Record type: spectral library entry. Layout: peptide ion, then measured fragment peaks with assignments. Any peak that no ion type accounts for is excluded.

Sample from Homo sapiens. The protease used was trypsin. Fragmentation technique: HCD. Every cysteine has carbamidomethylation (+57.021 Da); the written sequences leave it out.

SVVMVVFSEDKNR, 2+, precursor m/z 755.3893
- 104.05 | 3 "immonium M"
- 120.08 | 11 "immonium F"
- 159.11 | 38 "a2"
- 171.15 | 4 "internal VV-CO"
- 175.12 | 15 "y1"
- 187.11 | 55 "b2"
- 199.14 | 3 "internal VV"
- 203.12 | 12 "internal VM-CO"
- 231.12 | 24 "internal VM"
- 268.17 | 4 "b3-H2O"
- 286.18 | 79 "b3"
- 289.16 | 4 "y2"
- 330.19 | 17 "internal VVM"
- 389.22 | 7 "a4"
- 399.21 | 14 "b4-H2O"
- 417.22 | 42 "b4"
- 417.26 | 22 "y3"
- 429.25 | 4 "internal VVMV"
- 448.22 | 4 "y7++"
- 488.29 | 7 "a5"
- 497.75 | 8 "y8++"
- 498.28 | 12 "b5-H2O"
- 516.29 | 21 "b5"
- 532.28 | 8 "y4"
- 547.29 | 13 "y9++"
- 597.35 | 3 "b6-H2O"
- 612.81 | 18 "y10++"
- 615.36 | 3 "b6"
- 661.33 | 9 "y5"
- 662.34 | 21 "y11++"
- 748.36 | 39 "y6"
- 878.41 | 3 "y7-NH3"
- 895.43 | 82 "y7"
- 976.49 | 3 "y8-H2O"
- 977.48 | 5 "y8-NH3"
- 994.50 | 100 "y8"
- 1093.57 | 51 "y9"
- 1224.61 | 37 "y10"
- 1323.68 | 11 "y11"
Est. probability: 99%

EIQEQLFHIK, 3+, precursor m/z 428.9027
- 110.07 | 33 "immonium H"
- 120.08 | 22 "immonium F"
- 129.10 | 22 "y1-H2O"
- 130.09 | 23 "y1-NH3"
- 147.11 | 41 "y1"
- 215.14 | 70 "a2"
- 223.15 | 23 "internal HI-CO"
- 225.12 | 31 "b2-H2O"
- 230.11 | 5 "internal QE-CO"
- 240.10 | 30 "internal QE-H2O"
- 242.15 | 10 "internal IQ"
- 251.15 | 31 "internal HI"
- 257.14 | 8 "internal FH-CO"
- 258.11 | 31 "internal QE"
- 260.20 | 45 "y2"
- 272.66 | 8 "y4++"
- 285.13 | 44 "internal FH"
- 329.21 | 4 "y5++"
- 353.18 | 31 "b3-H2O"
- 368.15 | 8 "internal QEQ-H2O"
- 384.72 | 43 "y6-NH3++"
- 386.17 | 4 "internal QEQ"
- 397.26 | 66 "y3"
- 398.22 | 55 "internal LFH"
- 448.75 | 40 "y7-H2O++"
- 511.30 | 8 "internal LFHI"
- 512.78 | 37 "y8-H2O++"
- 513.28 | 66 "y8-NH3++"
- 544.32 | 100 "y4"
- 657.41 | 55 "y5"
- 768.44 | 17 "y6-NH3"
Est. probability: 98%

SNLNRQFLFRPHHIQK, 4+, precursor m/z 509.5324
- 110.07 | 41 "immonium H"
- 120.08 | 35 "immonium F"
- 129.10 | 31 "y1-H2O"
- 130.09 | 11 "y1-NH3"
- 147.11 | 38 "y1"
- 174.09 | 24 "a2"
- 185.06 | 22 "b2-NH3"
- 202.08 | 87 "b2"
- 257.16 | 21 "y2-H2O"
- 258.14 | 38 "y2-NH3"
- 263.16 | 26 "y4++"
- 275.17 | 39 "y2"
- 388.26 | 16 "y3"
- 505.27 | 36 "precursor-NH3++++"
- 505.53 | 47 "precursor-NH3++++ M+1"
- 531.81 | 29 "y8++"
- 536.31 | 10 "y12+++"
- 536.65 | 11 "y12+++ M+1"
- 574.32 | 70 "y13+++"
- 588.34 | 38 "y9++"
- 612.02 | 100 "y14+++"
- 650.03 | 50 "y15+++"
- 650.36 | 73 "y15+++ M+1"
- 661.88 | 21 "y10++"
- 755.90 | 22 "b12++"
- 756.40 | 24 "b12++ M+1"
Est. probability: 99%

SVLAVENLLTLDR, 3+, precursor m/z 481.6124
- 102.06 | 6 "immonium E"
- 143.12 | 14 "internal AV-CO"
- 157.13 | 16 "internal LA-CO"
- 158.09 | 5 "y1-NH3"
- 159.11 | 92 "a2"
- 171.11 | 9 "internal AV"
- 175.12 | 48 "y1"
- 185.13 | 20 "internal LA"
- 187.11 | 30 "b2"
- 187.14 | 11 "internal LT-CO"
- 197.13 | 9 "internal LT-H2O"
- 201.12 | 10 "internal VE-CO"
- 215.14 | 9 "internal LT"
- 229.12 | 7 "internal VE"
- 244.09 | 7 "internal EN"
- 273.12 | 9 "y2-NH3"
- 284.20 | 6 "internal VLA"
- 290.15 | 11 "y2"
- 300.19 | 13 "b3"
- 343.16 | 8 "internal VEN"
- 353.22 | 7 "b4-H2O"
- 371.23 | 19 "b4"
- 403.23 | 22 "y3"
- 470.30 | 6 "b5"
- 487.25 | 5 "y4-NH3"
- 504.28 | 100 "y4"
- 617.36 | 56 "y5"
- 730.45 | 7 "y6"
- 826.47 | 6 "b8"
- 844.49 | 13 "y7"
- 955.52 | 6 "y8-H2O"
- 973.53 | 11 "y8"
- 1072.60 | 6 "y9"
Est. probability: 99%